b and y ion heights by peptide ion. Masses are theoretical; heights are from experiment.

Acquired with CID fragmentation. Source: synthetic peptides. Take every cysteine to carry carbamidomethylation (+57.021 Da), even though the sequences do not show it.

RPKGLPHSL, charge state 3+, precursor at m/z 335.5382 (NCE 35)
110.071 0.01 "H immonium"
132.102 0.07 "y1"
191.632 0.01 "b3^2"
219.134 0.24 "y2"
220.142 0.05 "b4^2"
227.126 0.05 "y4^2"
254.161 0.53 "b2"
276.684 0.24 "b5^2"
283.668 0.01 "y5^2"
312.179 0.02 "y6^2"
325.211 0.02 "b6^2"
356.193 0.01 "y3"
376.227 0.17 "y7^2"
382.256 0.40 "b3"
393.740 1.00 "b7^2"
424.753 0.01 "y8^2"
437.256 0.36 "b8^2"
439.278 0.04 "b4"
453.246 0.45 "y4"
552.362 0.03 "b5"
566.330 0.01 "y5"
623.351 0.07 "y6"
649.414 0.01 "b6"

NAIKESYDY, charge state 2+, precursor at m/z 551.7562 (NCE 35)
182.081 0.24 "y1"
186.087 0.20 "b2"
297.108 0.33 "y2"
299.171 0.55 "b3"
322.174 0.01 "b6^2"
402.674 0.01 "y6^2"
427.266 0.01 "b4"
459.216 0.02 "y7^2"
460.171 0.13 "y3"
461.219 0.28 "b8^2"
494.735 0.07 "y8^2"
556.309 0.01 "b5"
643.341 0.11 "b6"
676.246 0.08 "y5"
804.341 1.00 "y6"
806.404 0.38 "b7"
917.425 0.93 "y7"
921.431 0.69 "b8"
988.462 0.02 "y8"

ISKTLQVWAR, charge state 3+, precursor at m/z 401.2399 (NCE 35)
165.113 0.01 "b3^2"
175.119 0.01 "y1"
201.123 0.03 "b2"
216.621 0.03 "y3^2"
246.156 0.04 "y2"
266.156 0.03 "y4^2"
272.179 0.01 "b5^2"
329.218 0.01 "b3"
330.185 0.02 "y5^2"
336.208 0.07 "b6^2"
385.742 0.07 "b7^2"
386.727 0.01 "y6^2"
430.266 0.01 "b4"
432.235 0.20 "y3"
437.251 0.01 "y7^2"
478.782 0.01 "b8^2"
501.298 0.26 "y8^2"
514.300 0.01 "b9^2"
531.304 0.15 "y4"
543.350 0.01 "b5"
544.814 1.00 "y9^2"
659.362 0.01 "y5"
671.409 0.05 "b6"
770.477 0.02 "b7"
772.446 0.01 "y6"
873.494 0.01 "y7"

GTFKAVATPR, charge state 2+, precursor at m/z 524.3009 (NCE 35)
159.076 0.01 "b2"
175.119 0.05 "y1"
253.142 0.01 "b5^2"
272.166 0.06 "y5^2"
272.172 0.06 "y2"
306.145 0.01 "b3"
338.195 0.02 "b7^2"
371.732 0.19 "y7^2"
373.219 0.17 "y3"
388.719 0.01 "b8^2"
434.240 0.09 "b4"
437.245 0.04 "b9^2"
444.257 0.31 "y4"
445.266 0.29 "y8^2"
495.790 0.19 "y9^2"
505.277 0.31 "b5"
543.325 0.54 "y5"
604.345 0.13 "b6"
614.362 1.00 "y6"
675.382 0.12 "b7"
742.457 0.15 "y7"
776.430 0.06 "b8"
873.483 0.14 "b9"
889.525 0.04 "y8"
990.573 0.01 "y9"

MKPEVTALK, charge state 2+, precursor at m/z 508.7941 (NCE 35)
147.113 0.01 "y1"
260.143 0.17 "b2"
260.197 0.17 "y2"
266.179 0.01 "y5^2"
330.700 0.01 "y6^2"
331.234 0.01 "y3"
357.195 0.01 "b3"
379.199 0.05 "b7^2"
379.226 0.05 "y7^2"
432.282 0.01 "y4"
435.741 0.01 "b8^2"
443.274 0.03 "y8^2"
486.238 0.02 "b4"
531.350 0.01 "y5"
585.307 0.01 "b5"
660.393 0.01 "y6"
686.354 0.01 "b6"
757.391 1.00 "b7"
757.445 1.00 "y7"
870.475 0.02 "b8"
885.540 0.01 "y8"

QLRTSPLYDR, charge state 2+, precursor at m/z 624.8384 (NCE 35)
175.119 0.03 "y1"
242.150 0.01 "b2"
290.146 0.03 "y2"
332.177 0.02 "y5^2"
342.195 0.01 "b6^2"
398.251 0.09 "b3"
426.217 0.01 "y7^2"
453.209 0.07 "y3"
480.269 0.01 "b8^2"
499.299 0.03 "b4"
504.267 0.07 "y8^2"
537.783 0.04 "b9^2"
560.809 0.10 "y9^2"
566.293 0.04 "y4"
586.331 0.15 "b5"
663.346 0.26 "y5"
683.383 0.01 "b6"
750.378 0.19 "y6"
796.468 0.18 "b7"
851.426 0.26 "y7"
959.531 0.13 "b8"
1007.527 0.01 "y8"
1074.558 1.00 "b9"
1120.611 0.01 "y9"